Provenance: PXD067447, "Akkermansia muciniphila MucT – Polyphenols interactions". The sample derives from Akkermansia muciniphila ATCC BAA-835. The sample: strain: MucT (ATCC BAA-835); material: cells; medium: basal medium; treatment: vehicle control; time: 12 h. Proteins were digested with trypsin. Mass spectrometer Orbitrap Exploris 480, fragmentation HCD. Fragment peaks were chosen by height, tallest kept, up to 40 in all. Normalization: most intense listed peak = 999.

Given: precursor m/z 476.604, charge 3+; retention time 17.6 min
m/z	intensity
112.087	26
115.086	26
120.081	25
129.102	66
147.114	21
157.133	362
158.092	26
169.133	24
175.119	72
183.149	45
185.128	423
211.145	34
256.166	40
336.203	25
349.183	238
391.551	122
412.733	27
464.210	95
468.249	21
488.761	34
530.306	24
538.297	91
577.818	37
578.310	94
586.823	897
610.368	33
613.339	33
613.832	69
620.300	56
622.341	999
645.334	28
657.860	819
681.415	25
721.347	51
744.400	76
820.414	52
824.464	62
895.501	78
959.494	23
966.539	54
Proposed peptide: LAAPVRVTGVDSSR
Certainty: very strong
Chemical formula: C60H106N20O20 | Theoretical neutral mass: 1426.7892 Da | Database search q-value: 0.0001
Fragment matches: 622.341 (y12 2+); 586.823 (y11 2+); 657.860 (y13 2+); 185.128 (b2); 157.133 (a2); 349.183 (y3); 391.551 (y11 3+); 464.210 (y4); 578.310 (y11-NH3 2+); 538.297 (y10 2+); 175.119 (y1); 613.832 (y12-NH3 2+); 620.300 (y6); 820.414 (y8); 721.347 (y7); 256.166 (b3); 577.818 (y11-H2O 2+); 488.761 (y9 2+); 610.368 (internal PVRVTG); 613.339 (y12-H2O 2+); 158.092 (y1-NH3); 112.087 (imm R-NH3); 959.494 (y9-NH3)